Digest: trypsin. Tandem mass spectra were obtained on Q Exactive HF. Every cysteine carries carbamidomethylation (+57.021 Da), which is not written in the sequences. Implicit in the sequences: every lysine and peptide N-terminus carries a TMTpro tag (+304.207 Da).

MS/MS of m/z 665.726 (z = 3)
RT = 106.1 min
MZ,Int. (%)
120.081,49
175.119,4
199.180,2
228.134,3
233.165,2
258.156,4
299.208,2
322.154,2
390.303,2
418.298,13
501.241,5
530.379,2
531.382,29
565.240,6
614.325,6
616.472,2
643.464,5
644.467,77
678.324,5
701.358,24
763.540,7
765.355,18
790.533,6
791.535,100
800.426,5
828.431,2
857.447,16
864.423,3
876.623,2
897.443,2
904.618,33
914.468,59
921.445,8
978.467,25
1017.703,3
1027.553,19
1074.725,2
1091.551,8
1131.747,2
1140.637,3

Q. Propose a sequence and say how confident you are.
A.
1) LIIFILGGVSLNEM(+15.99)R, 99%

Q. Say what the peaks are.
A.
y1: 175.119
y2: 322.154
y4: 565.240
y5: 678.324
y6: 765.355
y7: 864.423
y8: 921.445
y9: 978.467
y10: 1091.551
b1: 418.298
b2: 531.382
b3: 644.467
b4: 791.535
b5: 904.618
b6: 1017.703
b7: 1074.725
b8: 1131.747
y2-CH4SO: 258.156
y4-CH4SO: 501.241
y5-CH4SO: 614.325
y6-CH4SO: 701.358
y7-CH4SO: 800.426
y8-CH4SO: 857.447
y9-CH4SO: 914.468
y10-CH4SO: 1027.553
y11-CH4SO: 1140.637
a1: 390.303
a3: 616.472
a4: 763.540
a5: 876.623
internal LN: 228.134
imm F: 120.081